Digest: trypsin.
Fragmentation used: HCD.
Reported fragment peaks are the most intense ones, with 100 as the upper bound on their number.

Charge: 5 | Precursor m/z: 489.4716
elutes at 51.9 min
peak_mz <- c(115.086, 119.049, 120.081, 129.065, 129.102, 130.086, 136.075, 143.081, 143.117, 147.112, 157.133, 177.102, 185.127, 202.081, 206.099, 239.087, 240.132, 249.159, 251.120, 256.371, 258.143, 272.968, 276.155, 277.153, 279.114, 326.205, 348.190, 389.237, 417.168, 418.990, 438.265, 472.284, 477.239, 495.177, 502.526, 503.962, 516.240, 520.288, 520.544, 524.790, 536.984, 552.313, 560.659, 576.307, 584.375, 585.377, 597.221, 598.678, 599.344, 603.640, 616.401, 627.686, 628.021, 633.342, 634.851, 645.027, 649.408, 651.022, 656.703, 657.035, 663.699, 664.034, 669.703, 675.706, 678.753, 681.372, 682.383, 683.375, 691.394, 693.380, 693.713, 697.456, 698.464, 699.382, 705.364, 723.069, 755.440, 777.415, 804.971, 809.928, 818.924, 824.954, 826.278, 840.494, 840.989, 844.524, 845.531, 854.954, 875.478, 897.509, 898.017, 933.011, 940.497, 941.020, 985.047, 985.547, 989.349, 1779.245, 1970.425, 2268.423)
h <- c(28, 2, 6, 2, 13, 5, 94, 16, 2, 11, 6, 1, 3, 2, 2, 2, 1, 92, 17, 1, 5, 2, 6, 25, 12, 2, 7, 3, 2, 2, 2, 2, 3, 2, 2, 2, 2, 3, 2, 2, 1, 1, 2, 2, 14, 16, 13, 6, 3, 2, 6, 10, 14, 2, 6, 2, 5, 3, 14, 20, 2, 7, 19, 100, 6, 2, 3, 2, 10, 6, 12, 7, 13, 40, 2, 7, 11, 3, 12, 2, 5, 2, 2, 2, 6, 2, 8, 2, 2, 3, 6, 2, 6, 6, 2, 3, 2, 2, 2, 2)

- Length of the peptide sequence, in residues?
  It has 22 residues.

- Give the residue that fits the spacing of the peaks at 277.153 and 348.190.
  Peak-to-peak difference 71.037; matches alanine (A), residue mass 71.037.

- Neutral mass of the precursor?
  2442.322 Da, obtained as 5 × (m/z − 1.00728).

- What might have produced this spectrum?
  {"YLAAGSSNAVKLSRFFDKVIEK": 0.99}

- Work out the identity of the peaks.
  675.71 (y18+++), 136.08 (Y immonium), 249.16 (a2), 699.38 (y19+++), 115.09 (internal AA-CO), 277.15 (b2), 657.04 (y17+++ 13C), 143.08 (internal AA), 628.02 (y16+++ 13C), 656.70 (y17+++), 129.10 (y1-H2O), 804.97 (y13++), 147.11 (y1), 755.44 (y12++), 691.39 (y11++), 627.69 (y16+++), 723.07 (y20+++), 348.19 (b3), 634.85 (y10++), 941.02 (y16++), 157.13 (internal LA-CO), 616.40 (y5), 276.16 (y2), 598.68 (y15+++), 898.02 (y15++ 13C), 120.08 (F immonium), 258.14 (y2-H2O), 130.09 (y1-NH3), 897.51 (y15++), 185.13 (internal LA), 389.24 (y3), 682.38 (y11-H2O++), 202.08 (internal SN), 840.49 (y14++), 560.66 (y14+++), 129.07 (internal AG), 503.96 (y12+++), 536.98 (y13+++)

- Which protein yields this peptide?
  Rab-like protein 3 (RABL3, Q5HYI8), residues 185 to 206.